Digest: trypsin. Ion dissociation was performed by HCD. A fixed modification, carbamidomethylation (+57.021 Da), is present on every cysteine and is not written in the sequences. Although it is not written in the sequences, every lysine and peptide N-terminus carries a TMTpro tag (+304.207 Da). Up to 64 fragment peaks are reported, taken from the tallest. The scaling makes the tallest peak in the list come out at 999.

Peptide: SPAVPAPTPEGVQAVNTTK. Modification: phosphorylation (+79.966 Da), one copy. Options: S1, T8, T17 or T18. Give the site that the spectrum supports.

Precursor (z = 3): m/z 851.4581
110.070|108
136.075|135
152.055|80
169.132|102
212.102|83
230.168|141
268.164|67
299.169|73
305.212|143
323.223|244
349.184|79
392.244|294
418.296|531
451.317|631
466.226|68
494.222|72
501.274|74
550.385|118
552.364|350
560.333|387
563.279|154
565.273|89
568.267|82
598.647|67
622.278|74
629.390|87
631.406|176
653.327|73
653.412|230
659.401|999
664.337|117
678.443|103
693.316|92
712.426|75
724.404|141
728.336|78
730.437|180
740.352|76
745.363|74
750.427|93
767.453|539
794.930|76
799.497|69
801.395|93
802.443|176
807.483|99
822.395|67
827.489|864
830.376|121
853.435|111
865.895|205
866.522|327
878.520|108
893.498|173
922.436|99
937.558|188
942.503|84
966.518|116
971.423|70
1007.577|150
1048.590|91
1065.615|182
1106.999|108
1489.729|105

Supporting ion data: b3 at 560.333, b4 at 659.401 and b6 at 827.489. Fit: T8, not S1. Modification at T8 explains y3 at 653.412, y4 at 767.453 and y5 at 866.522; modification at T17 does not. For y2 at 552.364, y4 at 767.453 and y5 at 866.522, T8 gives a match and placement on T18 gives none. The modification is placed on T8, which gives SPAVPAPT[Phospho]PEGVQAVNTTK.

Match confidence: confident, 98%
Marked peaks: 268.164 int(PAV); 299.169 int(VQA); 305.212 cleaved tag; 392.244 b1; 451.317 y1; 552.364 y2; 560.333 b3; 631.406 a4; 653.412 y3; 659.401 b4; 724.404 y11++; 750.427 y4-NH3; 767.453 y4; 799.497 a6; 827.489 b6; 866.522 y5; 937.558 y6; 1007.577 b8-H3PO4; 1048.590 y7-NH3; 1065.615 y7